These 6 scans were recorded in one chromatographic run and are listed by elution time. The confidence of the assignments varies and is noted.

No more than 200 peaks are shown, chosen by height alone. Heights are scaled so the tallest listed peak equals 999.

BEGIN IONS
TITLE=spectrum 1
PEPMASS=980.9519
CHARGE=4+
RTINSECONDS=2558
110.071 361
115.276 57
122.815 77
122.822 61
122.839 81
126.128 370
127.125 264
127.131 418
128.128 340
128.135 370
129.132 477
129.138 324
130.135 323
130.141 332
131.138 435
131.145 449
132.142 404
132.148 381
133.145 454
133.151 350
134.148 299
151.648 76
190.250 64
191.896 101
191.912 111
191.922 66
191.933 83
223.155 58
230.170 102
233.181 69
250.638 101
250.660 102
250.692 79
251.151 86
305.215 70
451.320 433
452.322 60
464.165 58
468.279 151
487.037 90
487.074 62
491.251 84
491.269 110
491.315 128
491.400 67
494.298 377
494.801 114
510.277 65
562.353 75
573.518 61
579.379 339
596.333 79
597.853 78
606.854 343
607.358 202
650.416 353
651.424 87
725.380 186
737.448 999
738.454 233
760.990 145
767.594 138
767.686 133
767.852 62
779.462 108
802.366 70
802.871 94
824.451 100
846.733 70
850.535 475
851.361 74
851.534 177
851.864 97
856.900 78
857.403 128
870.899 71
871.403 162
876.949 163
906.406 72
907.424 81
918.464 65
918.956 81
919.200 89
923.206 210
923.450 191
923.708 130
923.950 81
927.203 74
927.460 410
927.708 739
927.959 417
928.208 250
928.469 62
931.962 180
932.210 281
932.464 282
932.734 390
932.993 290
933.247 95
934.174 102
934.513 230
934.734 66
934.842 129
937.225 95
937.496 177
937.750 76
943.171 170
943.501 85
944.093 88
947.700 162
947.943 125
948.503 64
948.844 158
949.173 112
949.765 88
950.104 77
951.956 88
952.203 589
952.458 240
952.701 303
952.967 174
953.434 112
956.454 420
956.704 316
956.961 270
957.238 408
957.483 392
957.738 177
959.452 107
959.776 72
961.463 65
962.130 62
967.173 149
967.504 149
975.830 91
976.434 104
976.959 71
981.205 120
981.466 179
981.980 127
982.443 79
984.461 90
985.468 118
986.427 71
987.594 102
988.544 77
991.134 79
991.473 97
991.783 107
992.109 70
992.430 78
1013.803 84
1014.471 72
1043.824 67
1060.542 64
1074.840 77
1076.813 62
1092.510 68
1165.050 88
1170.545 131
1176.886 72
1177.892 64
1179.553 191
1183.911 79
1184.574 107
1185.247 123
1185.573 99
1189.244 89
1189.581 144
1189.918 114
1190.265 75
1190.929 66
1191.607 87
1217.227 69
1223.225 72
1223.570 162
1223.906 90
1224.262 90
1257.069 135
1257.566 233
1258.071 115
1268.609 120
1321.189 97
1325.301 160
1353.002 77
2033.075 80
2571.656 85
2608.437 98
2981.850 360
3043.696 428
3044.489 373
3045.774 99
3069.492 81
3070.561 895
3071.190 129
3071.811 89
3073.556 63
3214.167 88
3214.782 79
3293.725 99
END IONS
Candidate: [TMTpro]-YQEVSQNDS[Phospho]HEHLNNTSSSS[Phospho]PQHLSAQK[TMTpro]
How sure: 25%
Other contenders: [TMTpro]-YQEVSQNDS[Phospho]HEHLNNTS[Phospho]SSSPQHLSAQK[TMTpro] - 15%; [TMTpro]-YQEVSQNDS[Phospho]HEHLNNTSS[Phospho]SSPQHLSAQK[TMTpro] - 10%; [TMTpro]-YQEVSQNDS[Phospho]HEHLNNTSSS[Phospho]SPQHLSAQK[TMTpro] - 10%; other - 40%
Interpreted peaks (first sequence):
H immonium 110.071
reporter ion 126.128
reporter ion 127.125
reporter ion 127.131
reporter ion 128.128
reporter ion 128.135
reporter ion 129.132
reporter ion 129.138
reporter ion 130.135
reporter ion 130.141
reporter ion 131.138
reporter ion 131.145
reporter ion 132.142
reporter ion 132.148
reporter ion 133.145
reporter ion 133.151
reporter ion 134.148
whole tag 305.215
y1 451.320
y1 isotope 452.322
b1 468.279
y6++ 494.298
y6++ isotope 494.801
y2-NH3 562.353
y2 579.379
b2 596.333
y8-H2O++ 597.853
y8++ 606.854
y8++ isotope 607.358
y3 650.416
y3 isotope 651.424
b3 725.380
y4 737.448
y4 isotope 738.454
b11-H3PO4++ 802.366
b11-H3PO4++ isotope 802.871
b4 824.451
y5 850.535
b11++ 851.361
y5 isotope 851.534
b11++ isotope 851.864
b12-H3PO4++ 870.899
prec-H3PO4++++ 956.454
prec-H3PO4++++ isotope 956.704
prec-H3PO4++++ 2nd isotope 956.961
b13++ 976.434
y15-NH3++ 976.959
b14-H3PO4++ 984.461
y15++ 985.468
y6 987.594
b8 1268.609

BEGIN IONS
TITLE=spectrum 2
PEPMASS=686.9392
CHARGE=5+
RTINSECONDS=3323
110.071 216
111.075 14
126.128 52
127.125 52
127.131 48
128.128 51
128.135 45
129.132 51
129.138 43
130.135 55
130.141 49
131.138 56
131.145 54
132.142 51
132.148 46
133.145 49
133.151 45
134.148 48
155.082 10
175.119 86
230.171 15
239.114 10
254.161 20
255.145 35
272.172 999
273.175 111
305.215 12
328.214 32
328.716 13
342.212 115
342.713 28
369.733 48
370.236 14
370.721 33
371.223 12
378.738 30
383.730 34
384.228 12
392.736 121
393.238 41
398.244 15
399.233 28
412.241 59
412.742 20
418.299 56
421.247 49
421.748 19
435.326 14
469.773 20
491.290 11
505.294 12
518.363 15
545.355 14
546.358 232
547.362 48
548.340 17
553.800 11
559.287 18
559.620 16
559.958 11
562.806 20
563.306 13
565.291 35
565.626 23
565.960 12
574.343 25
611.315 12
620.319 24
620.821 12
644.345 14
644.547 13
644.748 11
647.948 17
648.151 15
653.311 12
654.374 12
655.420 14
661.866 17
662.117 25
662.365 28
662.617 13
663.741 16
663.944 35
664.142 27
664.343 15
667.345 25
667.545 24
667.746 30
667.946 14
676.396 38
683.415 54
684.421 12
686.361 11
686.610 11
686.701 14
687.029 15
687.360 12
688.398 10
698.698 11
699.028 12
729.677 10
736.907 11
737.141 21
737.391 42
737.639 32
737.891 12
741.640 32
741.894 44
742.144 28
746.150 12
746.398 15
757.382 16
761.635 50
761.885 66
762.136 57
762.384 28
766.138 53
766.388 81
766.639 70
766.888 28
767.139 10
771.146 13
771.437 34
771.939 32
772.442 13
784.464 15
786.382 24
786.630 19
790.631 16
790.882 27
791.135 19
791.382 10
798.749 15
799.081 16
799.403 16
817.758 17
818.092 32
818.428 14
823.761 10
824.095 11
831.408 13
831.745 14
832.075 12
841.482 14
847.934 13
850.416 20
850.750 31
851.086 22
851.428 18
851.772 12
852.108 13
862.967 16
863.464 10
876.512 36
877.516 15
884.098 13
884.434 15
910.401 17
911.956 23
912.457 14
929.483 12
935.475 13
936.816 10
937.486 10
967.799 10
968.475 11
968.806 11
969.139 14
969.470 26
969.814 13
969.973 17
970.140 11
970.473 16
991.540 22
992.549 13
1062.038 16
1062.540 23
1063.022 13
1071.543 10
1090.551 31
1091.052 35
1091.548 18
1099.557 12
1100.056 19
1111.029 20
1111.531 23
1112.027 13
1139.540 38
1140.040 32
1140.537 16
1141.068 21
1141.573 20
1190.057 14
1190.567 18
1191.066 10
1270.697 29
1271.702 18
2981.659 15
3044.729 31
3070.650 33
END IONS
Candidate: [TMTpro]-LQHTGPADDGATRS[Phospho]PS[Phospho]IDSIQK[TMTpro]DPR
How sure: 75%
Other contenders: [TMTpro]-LQHTGPADDGATRS[Phospho]PSIDS[Phospho]IQK[TMTpro]DPR - 10%; [TMTpro]-LQHTGPADDGAT[Phospho]RSPS[Phospho]IDSIQK[TMTpro]DPR - 5%; [TMTpro]-LQHTGPADDGAT[Phospho]RS[Phospho]PSIDSIQK[TMTpro]DPR - 5%
From protein: Plakophilin-4 (Pkp4, Q68FH0); Residues: 496-520
Interpreted peaks (first sequence):
H immonium 110.071
H immonium isotope 111.075
reporter ion 126.128
reporter ion 127.125
reporter ion 127.131
reporter ion 128.128
reporter ion 128.135
reporter ion 129.132
reporter ion 129.138
reporter ion 130.135
reporter ion 130.141
reporter ion 131.138
reporter ion 131.145
reporter ion 132.142
reporter ion 132.148
reporter ion 133.145
reporter ion 133.151
reporter ion 134.148
GP internal 155.082
y1 175.119
HT internal 239.114
y2-H2O 254.161
y2-NH3 255.145
y2 272.172
y2 isotope 273.175
whole tag 305.215
b3++ 342.212
b3++ isotope 342.713
b4-H2O++ 383.730
b4-H2O++ isotope 384.228
b4++ 392.736
b4++ isotope 393.238
b5-H2O++ 412.241
b5-H2O++ isotope 412.742
b1 418.299
b5++ 421.247
b5++ isotope 421.748
b6++ 469.773
b7++ 505.294
a2 518.363
b2 546.358
b2 isotope 547.362
K[TMTpro]D internal 548.340
b8-H2O++ 553.800
b8++ 562.806
b8++ isotope 563.306
y7++ 574.343
b9-H2O++ 611.315
b9++ 620.319
b9++ isotope 620.821
a3 655.420
prec-H3PO4^5 667.345
prec-H3PO4^5 isotope 667.545
prec-H3PO4^5 2nd isotope 667.746
prec-H3PO4^5 3rd isotope 667.946
QK[TMTpro]D internal 676.396
b3 683.415
b3 isotope 684.421
y11-H3PO4++ 771.437
y11-H3PO4++ isotope 771.939
y11-H3PO4++ 2nd isotope 772.442
b4 784.464
b5 841.482

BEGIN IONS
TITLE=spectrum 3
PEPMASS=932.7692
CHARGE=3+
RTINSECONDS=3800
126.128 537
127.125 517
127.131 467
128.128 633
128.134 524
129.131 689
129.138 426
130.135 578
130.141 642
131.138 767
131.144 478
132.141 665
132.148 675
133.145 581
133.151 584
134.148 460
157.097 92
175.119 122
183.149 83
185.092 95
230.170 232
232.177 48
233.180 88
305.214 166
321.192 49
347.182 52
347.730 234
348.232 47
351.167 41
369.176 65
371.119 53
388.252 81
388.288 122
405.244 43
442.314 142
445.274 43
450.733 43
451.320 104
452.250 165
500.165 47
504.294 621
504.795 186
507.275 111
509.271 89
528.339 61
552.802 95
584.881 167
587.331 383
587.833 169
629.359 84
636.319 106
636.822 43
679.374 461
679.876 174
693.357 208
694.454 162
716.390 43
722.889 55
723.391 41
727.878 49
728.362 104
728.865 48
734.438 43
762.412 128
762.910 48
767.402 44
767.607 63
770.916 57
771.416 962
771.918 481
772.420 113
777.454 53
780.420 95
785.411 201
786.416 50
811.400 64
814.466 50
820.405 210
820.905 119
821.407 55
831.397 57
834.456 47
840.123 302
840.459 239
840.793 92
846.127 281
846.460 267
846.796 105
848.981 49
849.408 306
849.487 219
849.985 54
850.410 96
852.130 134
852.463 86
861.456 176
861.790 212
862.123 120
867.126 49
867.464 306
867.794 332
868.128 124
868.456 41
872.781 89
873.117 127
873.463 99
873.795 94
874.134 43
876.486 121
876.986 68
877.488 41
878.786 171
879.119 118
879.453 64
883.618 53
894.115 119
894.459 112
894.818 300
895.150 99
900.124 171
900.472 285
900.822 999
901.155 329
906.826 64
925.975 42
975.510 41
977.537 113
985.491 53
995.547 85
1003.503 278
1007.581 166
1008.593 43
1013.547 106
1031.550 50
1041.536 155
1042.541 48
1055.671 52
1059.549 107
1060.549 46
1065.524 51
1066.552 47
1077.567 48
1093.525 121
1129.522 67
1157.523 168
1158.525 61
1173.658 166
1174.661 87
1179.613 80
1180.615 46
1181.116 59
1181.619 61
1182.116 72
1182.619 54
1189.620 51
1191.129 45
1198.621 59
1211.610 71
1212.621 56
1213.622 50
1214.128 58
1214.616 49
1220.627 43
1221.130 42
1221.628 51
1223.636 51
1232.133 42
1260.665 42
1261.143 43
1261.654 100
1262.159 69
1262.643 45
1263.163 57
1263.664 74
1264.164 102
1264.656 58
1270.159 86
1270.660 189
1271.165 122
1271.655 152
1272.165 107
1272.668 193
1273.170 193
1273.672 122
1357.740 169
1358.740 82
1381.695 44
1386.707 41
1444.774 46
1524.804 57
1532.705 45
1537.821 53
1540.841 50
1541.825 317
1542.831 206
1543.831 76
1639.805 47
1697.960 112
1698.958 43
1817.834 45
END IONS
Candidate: [TMTpro]-M[Oxidation]GPSSS[Phospho]PIPSPSPS[Phospho]PTDSK[TMTpro]R
How sure: 80%
Other contenders: [TMTpro]-M[Oxidation]GPSS[Phospho]SPIPSPSPS[Phospho]PTDSK[TMTpro]R - 10%
From protein: Protein kinase C gamma type (Prkcg, P63318); Residues: 317-336
Interpreted peaks (first sequence):
reporter ion 126.128
reporter ion 127.125
reporter ion 127.131
reporter ion 128.128
reporter ion 128.134
reporter ion 129.131
reporter ion 129.138
reporter ion 130.135
reporter ion 130.141
reporter ion 131.138
reporter ion 131.144
reporter ion 132.141
reporter ion 132.148
reporter ion 133.145
reporter ion 133.151
reporter ion 134.148
PS-CO internal 157.097
y1 175.119
PS internal 185.092
whole tag 305.214
y3++ 347.730
y3++ isotope 348.232
PSPS internal 369.176
y4++ 405.244
b2-CH4SO 445.274
b1 452.250
y6++ 504.294
y6++ isotope 504.795
b2 509.271
y8-H3PO4++ 587.331
y8-H3PO4++ isotope 587.833
b4-CH4SO 629.359
y8++ 636.319
y8++ isotope 636.822
y10-H3PO4++ 679.374
y10-H3PO4++ isotope 679.876
b4 693.357
y3 694.454
b5-CH4SO 716.390
y11-H3PO4++ 722.889
y11-H3PO4++ isotope 723.391
y10++ 728.362
y10++ isotope 728.865
y12-H3PO4++ 771.416
y12-H3PO4++ isotope 771.918
y12-H3PO4++ 2nd isotope 772.420
y12-H2O++ 811.400
y12++ 820.405
y12++ isotope 820.905
y12++ 2nd isotope 821.407
b6-H3PO4 849.408
b6-H3PO4 isotope 850.410
y14-H3PO4++ 876.486
y14-H3PO4++ isotope 876.986
y14-H3PO4++ 2nd isotope 877.488
prec-H3PO4+++ 900.124
y16-H3PO4++ 1003.503
y6 1007.581
y6 isotope 1008.593
b8-H3PO4 1059.549
b8-H3PO4 isotope 1060.549
b8-CH4SO 1093.525
a8 1129.522
b8 1157.523
b8 isotope 1158.525
y8-H3PO4 1173.658
y8-H3PO4 isotope 1174.661
y10-H3PO4 1357.740
y10-H3PO4 isotope 1358.740
y11-H3PO4 1444.774
y12-H3PO4 1541.825
y12-H3PO4 isotope 1542.831
y12-H3PO4 2nd isotope 1543.831
y12 1639.805

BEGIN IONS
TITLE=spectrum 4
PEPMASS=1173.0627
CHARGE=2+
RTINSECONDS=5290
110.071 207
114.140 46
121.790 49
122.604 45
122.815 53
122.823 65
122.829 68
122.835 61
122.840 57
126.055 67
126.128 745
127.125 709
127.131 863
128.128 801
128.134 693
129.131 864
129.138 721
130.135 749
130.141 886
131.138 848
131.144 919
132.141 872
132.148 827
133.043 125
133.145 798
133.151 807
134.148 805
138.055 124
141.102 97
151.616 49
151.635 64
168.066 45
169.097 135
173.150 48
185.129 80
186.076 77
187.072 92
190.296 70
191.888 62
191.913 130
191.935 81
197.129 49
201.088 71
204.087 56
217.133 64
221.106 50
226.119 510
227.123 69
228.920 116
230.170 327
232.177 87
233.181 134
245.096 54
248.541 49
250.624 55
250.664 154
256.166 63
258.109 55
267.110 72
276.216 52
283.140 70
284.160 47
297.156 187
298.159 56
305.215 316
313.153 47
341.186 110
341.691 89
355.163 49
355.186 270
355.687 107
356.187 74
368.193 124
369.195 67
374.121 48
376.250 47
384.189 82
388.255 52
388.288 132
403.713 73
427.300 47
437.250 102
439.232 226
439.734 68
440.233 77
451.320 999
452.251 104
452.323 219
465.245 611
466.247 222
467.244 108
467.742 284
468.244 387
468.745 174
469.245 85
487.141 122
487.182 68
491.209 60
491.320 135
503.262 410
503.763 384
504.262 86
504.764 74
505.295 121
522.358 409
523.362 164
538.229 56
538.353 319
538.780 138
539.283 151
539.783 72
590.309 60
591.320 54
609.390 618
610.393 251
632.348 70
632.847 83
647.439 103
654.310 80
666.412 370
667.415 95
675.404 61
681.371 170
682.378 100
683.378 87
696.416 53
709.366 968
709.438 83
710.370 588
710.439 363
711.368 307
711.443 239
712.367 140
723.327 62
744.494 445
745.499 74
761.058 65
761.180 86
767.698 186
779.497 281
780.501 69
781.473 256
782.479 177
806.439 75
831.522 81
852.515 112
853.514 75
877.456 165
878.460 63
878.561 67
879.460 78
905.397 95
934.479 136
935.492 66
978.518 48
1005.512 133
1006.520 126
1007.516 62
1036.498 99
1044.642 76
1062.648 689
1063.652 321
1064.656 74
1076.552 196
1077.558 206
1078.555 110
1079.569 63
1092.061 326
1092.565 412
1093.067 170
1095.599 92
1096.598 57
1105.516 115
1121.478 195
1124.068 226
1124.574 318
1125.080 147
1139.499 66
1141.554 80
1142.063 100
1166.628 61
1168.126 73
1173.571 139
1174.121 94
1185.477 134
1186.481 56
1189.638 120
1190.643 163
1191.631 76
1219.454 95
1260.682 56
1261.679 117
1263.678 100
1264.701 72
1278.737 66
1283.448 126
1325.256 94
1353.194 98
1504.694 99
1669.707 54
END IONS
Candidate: [TMTpro]-M[Oxidation]SDS[Phospho]MDTDPSVLGASK[TMTpro]
How sure: 85%
Other contenders: other - 15%
Mods: a TMTpro tag on the N-terminus, oxidation on M1, phosphorylation on S4 and a TMTpro tag on K16; Formula: C81[13C]14H160N19[15N]4O38PS2; Theoretical neutral mass: 2344.0825 Da; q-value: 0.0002; From protein: Ras-related protein Rab-3B (Rab3b, Q9CZT8); Residues: 187-202
Interpreted peaks:
reporter ion 126.128
reporter ion 127.125
reporter ion 127.131
reporter ion 128.128
reporter ion 128.134
reporter ion 129.131
reporter ion 129.138
reporter ion 130.135
reporter ion 130.141
reporter ion 131.138
reporter ion 131.144
reporter ion 132.141
reporter ion 132.148
reporter ion 133.145
reporter ion 133.151
reporter ion 134.148
PSV internal 284.160
whole tag 305.215
y1 451.320
b1 452.251
y1 isotope 452.323
y2 538.353
b2 539.283
b3-CH4SO 590.309
y3 609.390
y3 isotope 610.393
b3 654.310
y4 666.412
y4 isotope 667.415
b4-H3PO4 723.327
y5 779.497
y5 isotope 780.501
y6 878.561
y8-H2O 1044.642
y8 1062.648
y8 isotope 1063.652
y8 2nd isotope 1064.656
prec-H3PO4++ 1124.068
prec-H3PO4++ isotope 1124.574
prec-H3PO4++ 2nd isotope 1125.080
b8-H3PO4 1185.477
b8-H3PO4 isotope 1186.481
b8-CH4SO 1219.454
b8 1283.448

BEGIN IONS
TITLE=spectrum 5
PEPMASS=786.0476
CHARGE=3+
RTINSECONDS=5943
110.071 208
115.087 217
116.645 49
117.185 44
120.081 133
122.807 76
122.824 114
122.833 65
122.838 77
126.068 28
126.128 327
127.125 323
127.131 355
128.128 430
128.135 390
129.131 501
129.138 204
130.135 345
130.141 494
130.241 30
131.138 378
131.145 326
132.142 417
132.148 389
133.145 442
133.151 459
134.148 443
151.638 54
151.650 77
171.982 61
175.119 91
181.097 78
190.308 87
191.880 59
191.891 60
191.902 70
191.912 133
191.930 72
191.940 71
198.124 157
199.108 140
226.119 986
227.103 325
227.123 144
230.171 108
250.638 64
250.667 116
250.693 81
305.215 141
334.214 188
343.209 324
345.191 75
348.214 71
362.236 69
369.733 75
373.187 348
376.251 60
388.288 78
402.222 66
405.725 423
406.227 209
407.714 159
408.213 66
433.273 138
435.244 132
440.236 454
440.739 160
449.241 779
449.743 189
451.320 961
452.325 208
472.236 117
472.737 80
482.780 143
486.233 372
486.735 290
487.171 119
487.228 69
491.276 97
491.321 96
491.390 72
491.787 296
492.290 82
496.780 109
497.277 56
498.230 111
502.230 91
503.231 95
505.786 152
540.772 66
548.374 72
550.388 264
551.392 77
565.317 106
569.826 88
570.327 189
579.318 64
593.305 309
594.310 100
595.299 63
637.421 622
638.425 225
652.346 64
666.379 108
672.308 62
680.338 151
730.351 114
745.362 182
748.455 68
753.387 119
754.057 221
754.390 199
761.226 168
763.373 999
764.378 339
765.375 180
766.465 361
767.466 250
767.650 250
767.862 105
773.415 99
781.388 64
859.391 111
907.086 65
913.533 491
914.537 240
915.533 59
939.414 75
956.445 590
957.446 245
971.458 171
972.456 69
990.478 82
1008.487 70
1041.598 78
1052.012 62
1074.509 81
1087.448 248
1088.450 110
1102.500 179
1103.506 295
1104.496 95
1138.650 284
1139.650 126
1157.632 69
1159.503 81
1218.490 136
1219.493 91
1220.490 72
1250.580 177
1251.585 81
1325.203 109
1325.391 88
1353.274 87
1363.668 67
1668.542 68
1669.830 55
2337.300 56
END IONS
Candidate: [TMTpro]-GAC[Carbamidomethyl]ST[Phospho]PEMPQFESVK[TMTpro]
How sure: 98%
Other contenders: none in contention
Mods: a TMTpro tag on the N-terminus, carbamidomethylation on C3, phosphorylation on T5 and a TMTpro tag on K15; Formula: C86[13C]14H161N20[15N]4O34PS2; Theoretical neutral mass: 2355.1137 Da; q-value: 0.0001; From protein: Band 4.1-like protein 1 (Epb41l1, Q9Z2H5); Residues: 681-695
Interpreted peaks:
F immonium 120.081
reporter ion 126.128
reporter ion 127.125
reporter ion 127.131
reporter ion 128.128
reporter ion 128.135
reporter ion 129.131
reporter ion 129.138
reporter ion 130.135
reporter ion 130.141
reporter ion 131.138
reporter ion 131.145
reporter ion 132.142
reporter ion 132.148
reporter ion 133.145
reporter ion 133.151
reporter ion 134.148
whole tag 305.215
b1 362.236
PQF internal 373.187
b2 433.273
y1 451.320
y1 isotope 452.325
PQFE internal 502.230
y2 550.388
y2 isotope 551.392
y7++ 569.826
b3 593.305
b3 isotope 594.310
y3 637.421
y3 isotope 638.425
a4 652.346
b4 680.338
y4-H2O 748.455
prec-H3PO4+++ 753.387
b5-H3PO4 763.373
b5-H3PO4 isotope 764.378
b5-H3PO4 2nd isotope 765.375
y4 766.465
y4 isotope 767.466
y5 913.533
y5 isotope 914.537
y5 2nd isotope 915.533
y6 1041.598
b7 1087.448
b7 isotope 1088.450
y7 1138.650
y7 isotope 1139.650
b8 1218.490
b8 isotope 1219.493
b8 2nd isotope 1220.490

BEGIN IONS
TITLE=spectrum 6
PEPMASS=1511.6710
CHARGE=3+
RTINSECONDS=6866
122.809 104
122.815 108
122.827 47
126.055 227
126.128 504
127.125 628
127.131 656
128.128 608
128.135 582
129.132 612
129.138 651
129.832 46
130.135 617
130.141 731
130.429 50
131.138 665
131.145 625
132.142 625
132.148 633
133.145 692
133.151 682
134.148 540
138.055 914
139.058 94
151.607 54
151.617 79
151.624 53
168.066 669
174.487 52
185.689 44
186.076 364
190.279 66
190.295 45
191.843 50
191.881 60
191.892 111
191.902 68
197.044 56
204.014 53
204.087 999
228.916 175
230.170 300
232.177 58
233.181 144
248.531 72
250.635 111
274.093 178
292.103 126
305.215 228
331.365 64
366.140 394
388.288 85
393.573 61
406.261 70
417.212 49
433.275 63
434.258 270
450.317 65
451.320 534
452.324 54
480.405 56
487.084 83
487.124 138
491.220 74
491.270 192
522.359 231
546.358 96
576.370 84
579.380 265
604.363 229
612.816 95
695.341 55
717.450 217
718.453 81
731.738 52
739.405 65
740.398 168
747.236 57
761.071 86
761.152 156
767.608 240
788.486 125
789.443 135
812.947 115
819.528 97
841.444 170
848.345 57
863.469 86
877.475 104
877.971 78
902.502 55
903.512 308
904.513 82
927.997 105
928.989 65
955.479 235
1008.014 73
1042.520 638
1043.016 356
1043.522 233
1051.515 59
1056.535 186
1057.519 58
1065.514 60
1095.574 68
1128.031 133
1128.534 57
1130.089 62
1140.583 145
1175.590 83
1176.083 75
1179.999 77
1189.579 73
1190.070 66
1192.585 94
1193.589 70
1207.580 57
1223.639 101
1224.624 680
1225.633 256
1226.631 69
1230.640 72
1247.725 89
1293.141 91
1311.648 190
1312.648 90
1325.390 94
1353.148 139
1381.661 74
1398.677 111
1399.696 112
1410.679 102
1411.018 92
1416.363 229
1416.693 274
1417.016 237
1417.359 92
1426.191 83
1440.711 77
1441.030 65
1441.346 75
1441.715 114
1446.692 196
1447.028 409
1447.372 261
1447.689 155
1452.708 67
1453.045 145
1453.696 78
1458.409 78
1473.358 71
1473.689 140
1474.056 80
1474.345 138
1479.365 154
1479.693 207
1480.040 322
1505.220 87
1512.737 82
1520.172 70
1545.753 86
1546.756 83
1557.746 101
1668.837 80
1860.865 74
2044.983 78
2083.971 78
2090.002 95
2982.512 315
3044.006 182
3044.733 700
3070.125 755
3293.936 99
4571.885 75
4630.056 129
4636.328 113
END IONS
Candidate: [TMTpro]-EGILADC[Carbamidomethyl]EK[TMTpro]ETC[Carbamidomethyl]S[Phospho]PVSEGEEFSS[Phospho]PATNTC[Carbamidomethyl]GAK[TMTpro]
How sure: 60%
Other contenders: [TMTpro]-EGILADC[Carbamidomethyl]EK[TMTpro]ETC[Carbamidomethyl]S[Phospho]PVSEGEEFS[Phospho]SPATNTC[Carbamidomethyl]GAK[TMTpro] - 15%; [TMTpro]-EGILADC[Carbamidomethyl]EK[TMTpro]ETC[Carbamidomethyl]S[Phospho]PVS[Phospho]EGEEFSSPATNTC[Carbamidomethyl]GAK[TMTpro] - 10%
From protein: Solute carrier family 7 member 14 (Slc7a14, Q8BXR1); Residues: 453-484
Interpreted peaks (first sequence):
reporter ion 126.128
reporter ion 127.125
reporter ion 127.131
reporter ion 128.128
reporter ion 128.135
reporter ion 129.132
reporter ion 129.138
reporter ion 130.135
reporter ion 130.141
reporter ion 131.138
reporter ion 131.145
reporter ion 132.142
reporter ion 132.148
reporter ion 133.145
reporter ion 133.151
reporter ion 134.148
whole tag 305.215
a1 406.261
b1 434.258
y1 451.320
y1 isotope 452.324
y2 522.359
a3 576.370
y3 579.380
b3 604.363
b4 717.450
b4 isotope 718.453
y4 739.405
b5 788.486
b9++ 812.947
b10++ 877.475
b10++ isotope 877.971
b6 903.512
b6 isotope 904.513
b11++ 927.997
b12++ 1008.014
b13-H3PO4++ 1042.520
b13-H3PO4++ isotope 1043.016
b13-H3PO4++ 2nd isotope 1043.522
b15-H3PO4++ 1140.583
b15++ 1189.579
b15++ isotope 1190.070
b8 1192.585
b8 isotope 1193.589
y9 1223.639
b21-NH3++ 1520.172

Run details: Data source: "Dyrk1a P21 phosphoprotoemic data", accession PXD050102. Sample source (organism): Mus musculus. For digestion, trypsin was used. Instrument = Orbitrap Fusion; fragmentation = HCD.